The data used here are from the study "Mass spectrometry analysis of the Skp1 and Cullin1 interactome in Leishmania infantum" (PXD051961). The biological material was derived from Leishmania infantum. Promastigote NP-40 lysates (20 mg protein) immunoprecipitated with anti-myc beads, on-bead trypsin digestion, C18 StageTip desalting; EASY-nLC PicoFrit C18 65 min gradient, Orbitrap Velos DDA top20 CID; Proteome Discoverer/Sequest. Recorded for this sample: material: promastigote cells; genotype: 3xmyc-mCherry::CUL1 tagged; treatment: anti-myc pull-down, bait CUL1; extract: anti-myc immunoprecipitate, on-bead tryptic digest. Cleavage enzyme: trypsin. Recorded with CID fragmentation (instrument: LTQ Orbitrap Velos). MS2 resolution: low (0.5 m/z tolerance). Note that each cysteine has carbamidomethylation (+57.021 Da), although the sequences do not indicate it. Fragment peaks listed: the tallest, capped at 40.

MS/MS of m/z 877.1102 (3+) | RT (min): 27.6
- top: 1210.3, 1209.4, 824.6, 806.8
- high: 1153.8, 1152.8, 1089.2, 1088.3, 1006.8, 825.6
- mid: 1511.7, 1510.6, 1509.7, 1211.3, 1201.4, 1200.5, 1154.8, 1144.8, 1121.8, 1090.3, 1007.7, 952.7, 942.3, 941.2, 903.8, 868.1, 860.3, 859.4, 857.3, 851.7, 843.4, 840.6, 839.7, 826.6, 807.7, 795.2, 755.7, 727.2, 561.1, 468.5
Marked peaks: y7+ 824.6; y8+ 952.7; y10++ 561.1; y16++ 941.2; y17++ 1006.8; y18++ 1088.3; y19++ 1152.8; y20++ 1209.4; y20+++ 806.8; b12+ 1509.7; b12++ 755.7; b15++ 903.8; b7-H2O+ 860.3; y14++ or b13-H2O++ 795.2; b14++ or y21+++ 839.7; y7+ iso1 825.6; b12+ iso1 1510.6
Top candidate: LVLEYMEYHCGNPAQPIEKPLK
Estimated probability: 0.90
Mods: only the fixed ones
Molecular formula: C119H185N29O34S2
Calculated mass: 2628.3080 Da
Cleavages seen: 8 of 21
From protein: SKP1-like_protein (LINF_110018100, A0A6L0WK79)
Location: 68-89
Precursor neutral mass: 2628.309 Da
Order not shown by the fragments: L1-V2, E7-N12, P13-A14, P16-K22